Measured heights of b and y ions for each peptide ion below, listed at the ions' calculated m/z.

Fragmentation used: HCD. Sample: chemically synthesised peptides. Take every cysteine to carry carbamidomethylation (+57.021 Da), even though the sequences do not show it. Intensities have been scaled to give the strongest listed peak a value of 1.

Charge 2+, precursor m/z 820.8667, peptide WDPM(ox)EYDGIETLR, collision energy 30
{175.119, 0.08} y1; {288.203, 0.04} y2; {302.114, 0.05} b2; {389.251, 0.08} y3; {399.166, 0.01} b3
{518.293, 0.11} y4; {546.202, 0.01} b4; {621.787, 0.03} y10²⁺; {631.377, 0.03} y5; {670.314, 1.00} y11²⁺
{688.399, 0.38} y6; {803.426, 0.28} y7; {838.308, 0.01} b6; {966.489, 0.32} y8; {1095.532, 0.41} y9
{1242.567, 0.07} y10; {1339.620, 0.07} y11; {1454.647, 0.02} y12

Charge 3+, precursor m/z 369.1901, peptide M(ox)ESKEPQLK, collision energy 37
{147.113, 1.00} y1; {243.158, 0.18} y4²⁺; {260.197, 0.69} y2; {277.085, 0.10} b2; {388.255, 0.15} y3
{485.308, 0.77} y4; {614.351, 0.09} y5

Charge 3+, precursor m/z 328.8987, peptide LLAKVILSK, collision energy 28
{147.113, 0.35} y1; {174.118, 0.01} y3²⁺; {213.657, 0.01} b4²⁺; {227.175, 0.18} b2; {230.660, 0.01} y4²⁺
{234.145, 0.82} y2; {263.192, 0.01} b5²⁺; {280.194, 0.01} y5²⁺; {298.213, 0.02} b3; {344.242, 0.38} y6²⁺
{347.229, 0.66} y3; {379.760, 0.46} y7²⁺; {436.302, 0.37} y8²⁺; {460.313, 0.53} y4; {525.376, 0.24} b5
{559.381, 1.00} y5; {638.460, 0.06} b6; {687.476, 0.33} y6; {758.513, 0.25} y7

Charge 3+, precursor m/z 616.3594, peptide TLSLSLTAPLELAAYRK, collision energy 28
{147.113, 0.10} y1; {215.139, 0.66} b2; {302.171, 0.25} b3; {466.277, 0.14} y3; {502.287, 0.08} b5
{530.811, 0.39} y9²⁺; {537.314, 0.10} y4; {566.330, 0.21} y10²⁺; {608.352, 0.13} y5; {673.396, 0.22} y12²⁺
{716.912, 0.54} y13²⁺; {721.436, 0.11} y6; {773.454, 0.17} y14²⁺; {816.970, 1.00} y15²⁺; {850.478, 0.09} y7
{1060.615, 0.50} y9; {1131.652, 0.11} y10; {1232.700, 0.11} y11

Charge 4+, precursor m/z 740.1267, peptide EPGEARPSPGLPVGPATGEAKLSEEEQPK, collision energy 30
{147.113, 0.02} y1; {227.103, 0.02} b2; {244.166, 0.31} y2; {372.224, 0.04} y3; {480.238, 0.01} y8²⁺
{501.267, 0.05} y4; {538.605, 0.09} y15³⁺; {544.285, 0.02} y9²⁺; {546.278, 0.05} b11²⁺; {557.613, 0.04} y16³⁺
{579.804, 0.05} y10²⁺; {594.804, 0.01} b12²⁺; {622.986, 0.98} y18³⁺; {630.309, 0.05} y5; {640.305, 0.01} b6
{644.325, 0.02} y11²⁺; {644.338, 0.02} b13²⁺; {660.681, 0.02} y19³⁺; {672.836, 0.05} y12²⁺; {672.849, 0.05} b14²⁺
{712.039, 0.01} y21³⁺; {723.360, 0.14} y13²⁺; {741.050, 0.03} y22³⁺; {756.894, 0.01} b16²⁺; {758.878, 0.06} y14²⁺
{807.404, 0.44} y15²⁺; {807.418, 0.44} b17²⁺; {824.390, 0.01} b8; {825.434, 0.05} y24³⁺; {835.915, 1.00} y16²⁺
{835.928, 1.00} b18²⁺; {846.384, 0.14} y7; {849.113, 0.04} y25³⁺; {885.449, 0.27} y17²⁺; {900.450, 0.01} b19²⁺
{911.135, 0.06} y27³⁺; {933.976, 0.81} y18²⁺; {935.968, 0.01} b20²⁺; {943.486, 0.02} y28³⁺; {959.468, 0.11} y8
{978.464, 0.03} b10; {1019.029, 0.01} y20²⁺; {1087.563, 0.03} y9; {1091.548, 0.11} b11; {1158.600, 0.04} y10
{1159.597, 0.03} y23²⁺; {1287.669, 0.01} b13; {1344.664, 0.03} y12; {1344.691, 0.03} b14; {1445.712, 0.02} y13
{1670.823, 0.01} y16; {1670.850, 0.01} b18

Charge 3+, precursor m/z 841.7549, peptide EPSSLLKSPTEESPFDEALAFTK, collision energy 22
{147.113, 0.04} y1; {227.103, 0.02} b2; {248.160, 0.10} y2; {314.135, 0.01} b3; {395.229, 0.13} y3
{401.167, 0.01} b4; {466.266, 0.12} y4; {514.251, 0.02} b5; {569.793, 1.00} y10²⁺; {579.350, 0.07} y5
{585.306, 0.02} b11²⁺; {613.309, 0.30} y11²⁺; {627.335, 0.05} b6; {649.827, 0.05} b12²⁺; {677.830, 0.04} y12²⁺
{693.343, 0.17} b13²⁺; {741.870, 0.02} b14²⁺; {742.351, 0.05} y13²⁺; {755.430, 0.03} b7; {779.430, 0.07} y7
{815.404, 0.02} b15²⁺; {872.917, 0.01} b16²⁺; {884.917, 0.06} y16²⁺; {894.457, 0.13} y8; {948.965, 0.10} y17²⁺
{972.957, 0.01} b18²⁺; {1005.507, 0.16} y18²⁺; {1029.499, 0.01} b19²⁺; {1040.562, 0.01} b10; {1041.525, 0.11} y9
{1062.049, 0.04} y19²⁺; {1065.018, 0.02} b20²⁺; {1105.565, 0.02} y20²⁺; {1138.578, 0.73} y10; {1149.081, 0.04} y21²⁺
{1169.605, 0.01} b11; {1225.610, 0.12} y11; {1298.647, 0.03} b12; {1354.652, 0.04} y12; {1385.679, 0.06} b13

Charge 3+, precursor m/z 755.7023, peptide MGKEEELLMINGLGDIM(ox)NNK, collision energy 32
{147.113, 0.08} y1; {261.156, 0.08} y2; {317.164, 0.05} b3; {318.163, 0.04} y5²⁺; {375.199, 0.19} y3
{409.192, 0.07} b7²⁺; {446.207, 0.08} b4; {460.729, 0.05} y8²⁺; {465.734, 0.14} b8²⁺; {522.234, 0.27} y4
{531.254, 0.06} b9²⁺; {546.261, 0.04} y10²⁺; {575.249, 0.08} b5; {635.318, 0.25} y5; {673.328, 0.09} b12²⁺
{704.292, 0.16} b6; {807.367, 1.00} y7; {817.376, 0.48} b7; {920.451, 0.14} y8; {930.460, 0.66} b8
{977.472, 0.32} y9; {1061.501, 0.48} b9; {1091.515, 0.31} y10; {1174.585, 0.08} b10; {1204.599, 0.08} y11
{1345.649, 0.03} b12

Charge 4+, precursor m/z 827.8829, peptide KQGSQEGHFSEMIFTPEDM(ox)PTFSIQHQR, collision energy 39
{175.119, 0.79} y1; {257.161, 0.13} b2; {303.178, 0.30} y2; {426.702, 0.23} b8²⁺; {440.236, 0.43} y3
{500.236, 0.13} b9²⁺; {543.752, 0.22} b10²⁺; {557.294, 0.10} y9²⁺; {568.295, 0.38} y4; {608.273, 0.80} b11²⁺
{673.793, 0.43} b12²⁺; {681.379, 0.22} y5; {715.337, 0.26} b7; {730.335, 0.17} b13²⁺; {768.411, 0.65} y6
{801.372, 0.16} y13²⁺; {852.396, 0.24} b8; {915.480, 0.64} y7; {1016.527, 0.34} y8; {1113.580, 1.00} y9

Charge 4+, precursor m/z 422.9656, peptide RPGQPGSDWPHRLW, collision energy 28
{205.097, 0.05} y1; {220.124, 0.03} b4²⁺; {254.161, 0.68} b2; {268.651, 0.01} b5²⁺; {297.161, 0.01} b6²⁺
{306.174, 0.07} y4²⁺; {311.183, 0.60} b3; {318.181, 0.04} y2; {354.701, 0.27} y5²⁺; {417.540, 0.32} y10³⁺
{439.241, 0.58} b4; {447.740, 0.13} y6²⁺; {474.282, 0.17} y3; {479.234, 0.01} y12³⁺; {505.254, 0.04} y7²⁺
{539.757, 0.04} b10²⁺; {548.770, 0.09} y8²⁺; {577.281, 0.28} y9²⁺; {611.341, 0.21} y4; {625.807, 0.35} y10²⁺
{708.394, 1.00} y5; {894.473, 0.17} y6; {1009.500, 0.03} y7; {1096.532, 0.03} y8; {1153.554, 0.06} y9

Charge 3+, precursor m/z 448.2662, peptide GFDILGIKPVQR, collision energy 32
{175.119, 0.10} y1; {205.097, 0.20} b2; {250.153, 0.04} y4²⁺; {303.178, 0.03} y2; {314.200, 0.15} y5²⁺
{320.124, 0.17} b3; {370.742, 0.01} y6²⁺; {399.253, 0.15} y7²⁺; {402.246, 0.03} y3; {433.208, 0.02} b4
{455.795, 0.51} y8²⁺; {499.299, 1.00} y4; {512.337, 0.16} y9²⁺; {569.851, 0.58} y10²⁺; {627.394, 0.40} y5
{740.478, 0.09} y6; {797.499, 0.46} y7; {910.583, 0.15} y8

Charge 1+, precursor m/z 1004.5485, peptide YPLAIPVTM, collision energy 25
{251.106, 0.08} y2; {261.123, 0.02} b2; {374.207, 0.05} b3; {445.245, 0.45} b4; {447.227, 0.55} y4
{558.329, 1.00} b5; {560.311, 0.10} y5; {631.348, 0.02} y6; {655.381, 0.03} b6; {754.450, 0.12} b7
{841.485, 0.01} y8; {855.497, 0.07} b8

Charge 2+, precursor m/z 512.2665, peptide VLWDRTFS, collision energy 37
{106.050, 0.05} y1; {213.160, 0.16} b2; {253.118, 0.03} y2; {313.151, 0.01} y5²⁺; {354.166, 0.01} y3
{386.211, 0.01} b6²⁺; {399.239, 0.01} b3; {406.190, 0.01} y6²⁺; {462.732, 0.01} y7²⁺; {510.267, 0.26} y4
{625.294, 0.31} y5; {670.367, 0.02} b5; {771.415, 0.02} b6; {811.373, 1.00} y6; {918.483, 0.01} b7
{924.457, 0.18} y7